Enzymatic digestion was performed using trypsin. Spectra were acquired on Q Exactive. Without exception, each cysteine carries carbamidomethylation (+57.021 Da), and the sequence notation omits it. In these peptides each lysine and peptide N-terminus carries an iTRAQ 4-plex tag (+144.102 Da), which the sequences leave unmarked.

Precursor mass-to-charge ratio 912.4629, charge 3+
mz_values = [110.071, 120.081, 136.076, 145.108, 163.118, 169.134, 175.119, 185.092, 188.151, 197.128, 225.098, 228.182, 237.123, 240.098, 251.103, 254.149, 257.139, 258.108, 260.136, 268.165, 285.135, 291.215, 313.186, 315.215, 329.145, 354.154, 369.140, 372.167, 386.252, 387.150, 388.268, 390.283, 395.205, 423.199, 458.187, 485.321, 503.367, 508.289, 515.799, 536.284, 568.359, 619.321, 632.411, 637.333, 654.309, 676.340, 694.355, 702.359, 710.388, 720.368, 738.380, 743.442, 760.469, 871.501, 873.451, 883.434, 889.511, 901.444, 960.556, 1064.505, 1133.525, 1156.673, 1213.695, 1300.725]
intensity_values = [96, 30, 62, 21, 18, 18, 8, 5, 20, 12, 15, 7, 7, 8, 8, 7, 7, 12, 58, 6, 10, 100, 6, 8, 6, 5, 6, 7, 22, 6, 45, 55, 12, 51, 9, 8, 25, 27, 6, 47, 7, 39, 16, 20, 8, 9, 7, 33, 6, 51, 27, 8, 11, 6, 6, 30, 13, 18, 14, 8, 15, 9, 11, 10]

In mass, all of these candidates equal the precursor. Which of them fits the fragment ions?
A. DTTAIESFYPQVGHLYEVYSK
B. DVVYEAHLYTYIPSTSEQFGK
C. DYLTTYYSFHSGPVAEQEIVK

Answer: C (DYLTTYYSFHSGPVAEQEIVK).

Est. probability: 99%
Peak annotations:
110.071  H immonium
120.081  F immonium
136.076  Y immonium
145.108  tag ion
169.134  internal PV-CO
197.128  internal PV
225.098  internal HS
240.098  internal EQ-H2O
251.103  internal YS
254.149  internal GPV
257.139  internal FH-CO
258.108  internal EQ
260.136  b1
268.165  internal PVA
285.135  internal FH
291.215  y1
329.145  internal AEQ
354.154  internal SFH-H2O
369.140  internal EQE-H2O
372.167  internal SFH
387.150  internal EQE
390.283  y2
395.205  a2
423.199  b2
458.187  internal AEQE
503.367  y3
508.289  a3
536.284  b3
619.321  b4-H2O
632.411  y4
637.333  b4
654.309  internal PVAEQE
710.388  y12-H2O++
720.368  b5-H2O
738.380  b5
743.442  y5-NH3
760.469  y5
871.501  y6-H2O
873.451  a6
883.434  b6-H2O
889.511  y6
901.444  b6
960.556  y7
1064.505  b7
1133.525  b8-H2O
1156.673  y9
1213.695  y10
1300.725  y11